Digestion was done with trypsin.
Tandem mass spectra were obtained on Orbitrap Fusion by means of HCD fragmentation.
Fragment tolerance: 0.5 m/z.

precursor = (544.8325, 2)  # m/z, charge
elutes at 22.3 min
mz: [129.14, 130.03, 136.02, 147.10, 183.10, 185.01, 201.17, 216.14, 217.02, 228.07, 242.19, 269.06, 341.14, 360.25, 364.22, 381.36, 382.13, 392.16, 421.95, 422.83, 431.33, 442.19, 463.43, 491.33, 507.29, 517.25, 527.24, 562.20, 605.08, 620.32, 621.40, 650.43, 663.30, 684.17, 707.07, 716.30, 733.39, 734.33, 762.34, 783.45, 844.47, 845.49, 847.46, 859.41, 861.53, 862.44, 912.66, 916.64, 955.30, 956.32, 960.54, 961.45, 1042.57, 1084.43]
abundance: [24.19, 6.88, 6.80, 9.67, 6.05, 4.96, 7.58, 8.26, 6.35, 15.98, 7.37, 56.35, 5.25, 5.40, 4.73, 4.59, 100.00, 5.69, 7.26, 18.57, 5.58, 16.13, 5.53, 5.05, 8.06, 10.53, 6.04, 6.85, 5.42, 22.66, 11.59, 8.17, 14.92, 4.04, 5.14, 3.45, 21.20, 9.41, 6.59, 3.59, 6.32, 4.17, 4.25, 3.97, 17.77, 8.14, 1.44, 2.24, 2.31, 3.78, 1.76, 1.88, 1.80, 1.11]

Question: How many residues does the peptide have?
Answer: Number of residues: 10.

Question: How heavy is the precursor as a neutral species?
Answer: Using (m/z − 1.00728) × 2, the mass is 1087.650 Da.

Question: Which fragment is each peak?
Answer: 147.10 (y1 +K); 360.25 (y3 +RG); 507.29 (y4 +F); 620.32 (y5 +I); 733.39 (y6 +I); 861.53 (y7 +Q); 431.33 (y7^2); 960.54 (y8 +V); 228.07 (b3 +GAV); 844.47 (y7-17); 129.14 (b2 or y1-18); 621.40 (y5+i); 734.33 (y6+i); 845.49 (y7-17+i); 862.44 (y7+i)

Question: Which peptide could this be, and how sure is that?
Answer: GAVQIIFRGK
Assignment confidence: secure
Alternative assignments: none